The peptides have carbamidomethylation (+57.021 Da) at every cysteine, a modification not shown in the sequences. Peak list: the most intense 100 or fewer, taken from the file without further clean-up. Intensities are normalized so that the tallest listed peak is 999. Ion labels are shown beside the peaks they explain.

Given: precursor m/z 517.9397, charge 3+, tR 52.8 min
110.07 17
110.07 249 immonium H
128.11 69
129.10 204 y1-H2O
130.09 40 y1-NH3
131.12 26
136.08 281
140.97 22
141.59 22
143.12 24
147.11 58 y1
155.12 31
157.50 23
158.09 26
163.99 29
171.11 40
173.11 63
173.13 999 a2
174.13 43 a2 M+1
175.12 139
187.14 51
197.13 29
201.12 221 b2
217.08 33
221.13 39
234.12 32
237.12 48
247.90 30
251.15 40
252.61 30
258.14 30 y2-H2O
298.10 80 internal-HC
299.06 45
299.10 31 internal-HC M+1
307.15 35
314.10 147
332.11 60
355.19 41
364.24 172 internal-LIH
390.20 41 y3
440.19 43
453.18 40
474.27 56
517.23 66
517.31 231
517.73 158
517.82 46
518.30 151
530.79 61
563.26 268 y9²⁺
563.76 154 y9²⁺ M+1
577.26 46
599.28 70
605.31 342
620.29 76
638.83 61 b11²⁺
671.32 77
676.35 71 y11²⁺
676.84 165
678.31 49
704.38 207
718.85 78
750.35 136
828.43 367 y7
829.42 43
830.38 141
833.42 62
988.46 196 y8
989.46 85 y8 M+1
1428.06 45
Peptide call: TVLIHCPNNINEK 99%
Mods: only the fixed ones; Formula: C66H110N20O21S; Theoretical neutral mass: 1550.7875 Da; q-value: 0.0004; Protein: Poly(A) RNA polymerase, mitochondrial (Mtpap, Q9D0D3); Position in protein: 77-89; Organism: Mus musculus; Residues the ladder does not order: T1-V2, P7-I10

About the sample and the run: The sample was obtained from Mus musculus. Digestion protease: trypsin. Note that the data were acquired on Q Exactive with HCD fragmentation.